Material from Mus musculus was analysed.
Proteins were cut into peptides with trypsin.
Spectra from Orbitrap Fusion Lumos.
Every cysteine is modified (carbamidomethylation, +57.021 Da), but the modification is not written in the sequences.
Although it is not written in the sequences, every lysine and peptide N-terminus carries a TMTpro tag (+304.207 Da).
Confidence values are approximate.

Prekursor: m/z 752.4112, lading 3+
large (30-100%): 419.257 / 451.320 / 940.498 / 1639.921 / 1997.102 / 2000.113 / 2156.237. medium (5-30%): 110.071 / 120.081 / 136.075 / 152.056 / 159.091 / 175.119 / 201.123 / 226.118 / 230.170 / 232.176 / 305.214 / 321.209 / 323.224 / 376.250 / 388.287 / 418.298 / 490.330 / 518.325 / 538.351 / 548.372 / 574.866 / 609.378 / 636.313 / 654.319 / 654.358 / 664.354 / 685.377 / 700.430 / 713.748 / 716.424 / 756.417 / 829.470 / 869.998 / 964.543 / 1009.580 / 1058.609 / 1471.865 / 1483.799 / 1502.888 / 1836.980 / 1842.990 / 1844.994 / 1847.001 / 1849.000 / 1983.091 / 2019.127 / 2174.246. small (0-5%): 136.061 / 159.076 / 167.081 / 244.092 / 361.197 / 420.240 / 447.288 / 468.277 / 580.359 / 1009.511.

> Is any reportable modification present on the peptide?
Yep: phosphorylation on S6.

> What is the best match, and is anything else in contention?
NVPTKS[Phospho]PSAPINWR (firm, 99%)

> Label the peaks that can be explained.
y1 175.119
y2 361.197
y5 685.377
y6 756.417
y8 940.498
y13 1836.980
b1 419.257
b2 518.325
b4 716.424
b5^2 574.866
y9-98 1009.511
y12-98 1639.921
y13-98^2 869.998
b6-98^2 609.378
a2 490.330
immonium W 159.091
intact tag 305.214

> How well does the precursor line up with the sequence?
The theoretical m/z is 752.4113, which gives an error of -0.1 ppm.

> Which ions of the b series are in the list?
b1, b2, b4 and b5.

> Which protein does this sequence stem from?
Mitogen-activated protein kinase kinase kinase 3 (Map3k3, Q61084), residues 350 to 363.